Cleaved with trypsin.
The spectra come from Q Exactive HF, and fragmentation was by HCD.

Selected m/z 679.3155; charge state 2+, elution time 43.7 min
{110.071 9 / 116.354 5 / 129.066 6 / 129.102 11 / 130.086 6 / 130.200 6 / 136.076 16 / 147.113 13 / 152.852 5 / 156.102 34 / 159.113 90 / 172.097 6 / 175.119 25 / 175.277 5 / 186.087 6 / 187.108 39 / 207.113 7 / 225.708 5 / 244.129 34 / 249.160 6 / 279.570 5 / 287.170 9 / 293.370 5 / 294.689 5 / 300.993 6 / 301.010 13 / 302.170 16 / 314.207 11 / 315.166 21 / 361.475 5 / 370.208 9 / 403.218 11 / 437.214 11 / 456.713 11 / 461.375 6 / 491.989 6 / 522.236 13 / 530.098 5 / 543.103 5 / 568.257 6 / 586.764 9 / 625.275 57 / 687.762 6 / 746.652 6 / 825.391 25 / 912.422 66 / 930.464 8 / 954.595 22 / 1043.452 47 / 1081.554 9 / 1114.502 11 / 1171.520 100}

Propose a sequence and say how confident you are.
SVGAMSK[+72.0211]GMFDR
Probability: 90%

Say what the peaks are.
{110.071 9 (unassigned) / 116.354 5 (unassigned) / 129.066 6 (int. GA) / 129.102 11 (unassigned) / 130.086 6 (unassigned) / 130.200 6 (unassigned) / 136.076 16 (unassigned) / 147.113 13 (unassigned) / 152.852 5 (unassigned) / 156.102 34 (unassigned) / 159.113 90 (a2) / 172.097 6 (unassigned) / 175.119 25 (y1) / 175.277 5 (unassigned) / 186.087 6 (unassigned) / 187.108 39 (b2) / 207.113 7 (unassigned) / 225.708 5 (unassigned) / 244.129 34 (b3) / 249.160 6 (unassigned) / 279.570 5 (unassigned) / 287.170 9 (a4) / 293.370 5 (unassigned) / 294.689 5 (unassigned) / 300.993 6 (unassigned) / 301.010 13 (unassigned) / 302.170 16 (unassigned) / 314.207 11 (unassigned) / 315.166 21 (b4) / 361.475 5 (unassigned) / 370.208 9 (unassigned) / 403.218 11 (unassigned) / 437.214 11 (y3) / 456.713 11 (y7++) / 461.375 6 (unassigned) / 491.989 6 (unassigned) / 522.236 13 (y8++) / 530.098 5 (unassigned) / 543.103 5 (unassigned) / 568.257 6 (y4) / 586.764 9 (unassigned) / 625.275 57 (y5) / 687.762 6 (unassigned) / 746.652 6 (unassigned) / 825.391 25 (y6) / 912.422 66 (y7) / 930.464 8 (unassigned) / 954.595 22 (unassigned) / 1043.452 47 (unassigned) / 1081.554 9 (unassigned) / 1114.502 11 (y9) / 1171.520 100 (y10)}

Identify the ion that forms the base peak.
m/z 1171.520 = y10; the last 10 residues (GAMSKGMFDR), charge 1+.

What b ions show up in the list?
b2, b3 and b4.